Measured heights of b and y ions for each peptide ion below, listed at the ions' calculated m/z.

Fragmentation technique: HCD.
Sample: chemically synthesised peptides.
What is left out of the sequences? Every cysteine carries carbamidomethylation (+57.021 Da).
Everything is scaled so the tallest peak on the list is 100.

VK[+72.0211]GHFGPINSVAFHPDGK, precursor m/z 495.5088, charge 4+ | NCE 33
(147.113 6.59) (y1)
(204.134 54.44) (y2)
(208.611 2.66) (y4^2)
(247.640 4.41) (b4^2)
(277.140 5.99) (y5^2)
(300.192 12.77) (b2)
(319.161 15.81) (y3)
(321.174 5.06) (b5^2)
(349.685 29.91) (b6^2)
(350.674 2.51) (y6^2)
(357.213 4.51) (b3)
(386.193 13.59) (y7^2)
(398.211 22.24) (b7^2)
(416.214 100.00) (y4)
(427.891 2.98) (y12^3)
(435.727 5.03) (y8^2)
(454.753 8.59) (b8^2)
(479.243 5.45) (y9^2)
(494.272 44.73) (b4)
(511.775 19.62) (b9^2)
(536.265 8.73) (y10^2)
(553.273 26.54) (y5)
(555.291 14.86) (b10^2)
(641.333 9.30) (y12^2)
(641.341 9.30) (b5)
(698.362 44.29) (b6)
(700.341 24.22) (y6)
(771.378 67.53) (y7)
(870.447 15.91) (y8)
(908.499 12.96) (b8)
(957.479 17.25) (y9)
(1022.542 5.25) (b9)
(1071.522 11.71) (y10)
(1109.574 2.85) (b10)
(1184.606 4.28) (y11)
(1279.679 2.59) (b12)

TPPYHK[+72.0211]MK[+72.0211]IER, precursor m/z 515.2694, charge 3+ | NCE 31
(175.119 19.59) (y1)
(199.108 27.27) (b2)
(209.126 0.20) (y3^2)
(296.160 0.96) (b3)
(304.162 7.42) (y2)
(309.184 0.65) (y4^2)
(417.246 9.16) (y3)
(459.224 0.97) (b4)
(474.763 5.90) (y6^2)
(543.292 37.60) (y7^2)
(617.362 24.18) (y4)
(624.824 11.09) (y8^2)
(673.350 100.00) (y9^2)
(685.345 0.51) (b10^2)
(721.877 12.59) (y10^2)
(748.402 19.32) (y5)
(927.439 0.56) (b7)
(948.518 16.24) (y6)
(1085.577 9.58) (y7)
(1248.641 1.11) (y8)

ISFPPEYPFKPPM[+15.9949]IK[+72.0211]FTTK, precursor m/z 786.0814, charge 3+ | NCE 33
(147.113 55.05) (y1)
(201.123 37.59) (b2)
(248.160 20.76) (y2)
(349.208 19.27) (y3)
(496.277 23.65) (y4)
(527.286 10.23) (y8^2)
(575.812 67.66) (y9^2)
(639.860 16.59) (y10^2)
(696.393 11.36) (y5)
(700.866 12.63) (b12^2)
(761.921 44.26) (y12^2)
(809.477 7.62) (y6)
(830.926 7.73) (b14^2)
(843.452 28.52) (y13^2)
(907.974 6.60) (y14^2)
(956.500 50.52) (y15^2)
(956.512 50.52) (y7)
(1005.026 35.90) (y16^2)
(1053.565 23.29) (y8)
(1078.560 16.76) (y17^2)
(1150.618 100.00) (y9)
(1400.725 42.33) (b12)
(1522.834 24.21) (y12)

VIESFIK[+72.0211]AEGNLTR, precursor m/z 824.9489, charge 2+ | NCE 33
(175.119 18.14) (y1)
(213.160 33.94) (b2)
(276.167 8.22) (y2)
(342.202 13.35) (b3)
(389.251 4.76) (y3)
(429.234 5.02) (b4)
(480.759 2.80) (y8^2)
(503.294 2.69) (y4)
(560.315 31.96) (y5)
(576.303 7.09) (b5)
(689.358 33.47) (y6)
(760.395 76.61) (y7)
(960.511 100.00) (y8)
(1073.595 64.31) (y9)
(1220.663 24.54) (y10)
(1307.695 39.50) (y11)
(1436.738 46.36) (y12)

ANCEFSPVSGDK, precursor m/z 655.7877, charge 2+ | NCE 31
(147.113 100.00) (y1)
(186.087 63.87) (b2)
(262.140 11.92) (y2)
(319.161 9.20) (y3)
(346.118 43.09) (b3)
(406.193 50.39) (y4)
(475.161 7.42) (b4)
(483.232 1.91) (y9^2)
(505.262 6.40) (y5)
(563.248 6.05) (y10^2)
(602.314 55.42) (y6)
(689.346 84.77) (y7)
(836.415 80.57) (y8)
(905.382 0.81) (b8)
(965.457 42.09) (y9)
(992.414 1.11) (b9)
(1049.436 0.66) (b10)
(1125.488 21.94) (y10)

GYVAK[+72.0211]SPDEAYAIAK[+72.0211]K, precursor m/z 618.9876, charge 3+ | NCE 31
(147.113 100.00) (y1)
(221.092 10.83) (b2)
(266.179 2.37) (y4^2)
(296.160 1.74) (b5^2)
(320.160 7.12) (b3)
(347.229 11.16) (y2)
(383.229 2.18) (y6^2)
(418.266 12.67) (y3)
(510.238 1.40) (b9^2)
(531.350 12.16) (y4)
(591.314 12.74) (b5)
(602.387 16.60) (y5)
(678.346 2.76) (b6)
(732.883 1.66) (y12^2)
(765.451 9.72) (y6)
(836.488 5.73) (y7)
(854.925 1.50) (b15^2)
(965.530 0.88) (y8)
(1019.468 1.50) (b9)
(1090.505 3.85) (b10)
(1177.610 4.75) (y10)
(1264.642 1.81) (y11)

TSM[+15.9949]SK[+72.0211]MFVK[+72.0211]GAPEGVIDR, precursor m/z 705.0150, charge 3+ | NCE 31
(175.119 46.75) (y1)
(189.087 4.84) (b2)
(290.146 10.61) (y2)
(336.122 1.88) (b3)
(393.211 29.00) (y7^2)
(403.230 13.42) (y3)
(423.154 1.25) (b4)
(428.730 6.10) (y8^2)
(457.241 0.51) (y9^2)
(502.298 0.97) (y4)
(559.320 19.64) (y5)
(623.271 4.98) (b5)
(629.296 0.40) (b10^2)
(664.815 3.77) (b11^2)
(688.362 12.81) (y6)
(745.887 9.14) (y13^2)
(754.311 18.47) (b6)
(785.415 100.00) (y7)
(806.373 0.29) (b14^2)
(845.945 2.80) (y14^2)
(856.452 11.03) (y8)
(889.461 0.29) (y15^2)
(901.379 17.48) (b7)
(913.474 76.95) (y9)
(1000.448 19.43) (b8)
(1113.590 16.99) (y10)
(1212.658 3.25) (y11)
(1257.585 1.79) (b10)
(1490.767 0.82) (y13)

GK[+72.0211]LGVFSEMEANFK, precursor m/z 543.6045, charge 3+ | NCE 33
(147.113 100.00) (y1)
(294.181 57.76) (y2)
(408.224 36.67) (y3)
(428.250 27.78) (b4)
(551.747 36.50) (y9^2)
(601.282 43.92) (y10^2)
(629.792 50.10) (y11^2)
(686.334 79.30) (y12^2)
(741.850 36.38) (b13^2)

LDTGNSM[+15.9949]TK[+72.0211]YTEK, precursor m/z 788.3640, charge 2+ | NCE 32
(147.113 100.00) (y1)
(229.118 81.59) (b2)
(276.155 25.10) (y2)
(330.166 18.46) (b3)
(377.203 88.77) (y3)
(387.187 5.64) (b4)
(540.266 39.33) (y4)
(588.262 4.71) (b6)
(595.274 17.19) (y9^2)
(674.308 5.07) (y11^2)
(740.383 9.91) (y5)
(841.430 51.51) (y6)
(988.466 20.43) (y7)
(1075.498 61.08) (y8)
(1189.541 9.53) (y9)
(1246.562 7.59) (y10)
(1347.610 13.53) (y11)

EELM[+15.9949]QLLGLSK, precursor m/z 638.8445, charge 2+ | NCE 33
(147.113 78.76) (y1)
(234.145 89.01) (y2)
(259.092 46.68) (b2)
(347.229 12.73) (y3)
(404.250 100.00) (y4)
(453.260 9.08) (y8^2)
(509.802 13.28) (y9^2)
(517.334 66.26) (y5)
(630.419 52.98) (y6)
(758.477 42.07) (y7)
(905.512 42.02) (y8)
(1018.597 11.94) (y9)

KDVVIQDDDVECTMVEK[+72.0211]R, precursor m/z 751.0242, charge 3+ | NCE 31
(175.119 100.00) (y1)
(244.129 13.20) (b2)
(342.208 3.88) (b6^2)
(343.198 24.82) (b3)
(367.697 2.75) (y5^2)
(375.235 44.43) (y2)
(418.221 4.10) (y6^2)
(442.266 21.33) (b4)
(504.278 62.11) (y3)
(514.748 3.94) (b9^2)
(555.350 29.61) (b5)
(564.283 6.83) (b10^2)
(603.346 59.23) (y4)
(628.804 5.62) (b11^2)
(669.805 0.36) (y10^2)
(683.409 12.65) (b6)
(708.819 0.82) (b12^2)
(734.387 57.81) (y5)
(798.436 11.21) (b7)
(835.434 38.01) (y6)
(913.463 10.94) (b8)
(1004.472 7.22) (y16^2)
(1028.490 28.83) (b9)
(1038.977 0.90) (b17^2)
(1127.558 17.18) (b10)
(1256.600 17.13) (b11)

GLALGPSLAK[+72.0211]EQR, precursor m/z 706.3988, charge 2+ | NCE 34
(171.113 44.85) (b2)
(175.119 91.36) (y1)
(242.150 84.52) (b3)
(303.178 14.62) (y2)
(500.775 23.77) (y8^2)
(555.314 19.85) (b11^2)
(596.340 38.48) (b7)
(632.336 23.12) (y4)
(703.373 44.43) (y5)
(816.457 19.42) (y6)
(903.489 14.51) (y7)
(1000.542 69.87) (y8)
(1057.564 100.00) (y9)
(1170.648 25.17) (y10)